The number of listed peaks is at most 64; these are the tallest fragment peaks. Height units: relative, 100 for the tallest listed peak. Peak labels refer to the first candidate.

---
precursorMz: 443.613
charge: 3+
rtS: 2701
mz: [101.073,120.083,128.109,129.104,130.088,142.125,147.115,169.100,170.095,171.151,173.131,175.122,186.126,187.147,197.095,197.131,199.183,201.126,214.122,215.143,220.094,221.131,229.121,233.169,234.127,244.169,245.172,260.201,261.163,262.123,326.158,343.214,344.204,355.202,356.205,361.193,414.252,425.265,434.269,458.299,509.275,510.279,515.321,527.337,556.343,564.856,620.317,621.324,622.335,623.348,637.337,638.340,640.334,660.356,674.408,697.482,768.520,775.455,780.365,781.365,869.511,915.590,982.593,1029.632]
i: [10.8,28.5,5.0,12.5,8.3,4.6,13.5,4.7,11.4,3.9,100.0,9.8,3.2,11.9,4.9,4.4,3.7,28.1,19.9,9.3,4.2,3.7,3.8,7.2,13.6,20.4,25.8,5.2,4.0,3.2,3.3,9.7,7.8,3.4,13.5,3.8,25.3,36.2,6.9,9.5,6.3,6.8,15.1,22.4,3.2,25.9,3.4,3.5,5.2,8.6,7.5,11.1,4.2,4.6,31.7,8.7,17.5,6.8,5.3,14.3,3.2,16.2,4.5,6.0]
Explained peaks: 147.115 (y1); 260.201 (y2); 187.147 (y3 2+); 697.482 (y6); 768.520 (y7); 915.590 (y8); 458.299 (y8 2+); 1029.632 (y9); 515.321 (y9 2+); 564.856 (y10 2+); 201.126 (b2); 129.104 (y1-H2O); 130.088 (y1-NH3); 556.343 (y10-NH3 2+); 173.131 (a2); 361.193 (VNF internal); 120.083 (imm. F)
Hits:
- TVVNFAARPLLK: 0.99
Elemental formula: C62H105N17O15
Bond coverage: 8 of 11
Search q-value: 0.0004
Measured neutral mass: 1327.817 Da
Residues the ladder does not order: T1-V2, A7-P9

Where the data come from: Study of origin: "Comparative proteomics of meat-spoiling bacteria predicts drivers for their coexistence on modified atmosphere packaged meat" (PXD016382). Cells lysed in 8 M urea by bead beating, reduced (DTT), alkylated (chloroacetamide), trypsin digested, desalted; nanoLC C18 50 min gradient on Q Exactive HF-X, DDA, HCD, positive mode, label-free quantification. Conditions of this sample: material: bacterial cells; medium: meat simulation medium; time: exponential growth phase. The peptides come from proteins digested with trypsin. Mass spectrometer Q Exactive HF-X, fragmentation HCD.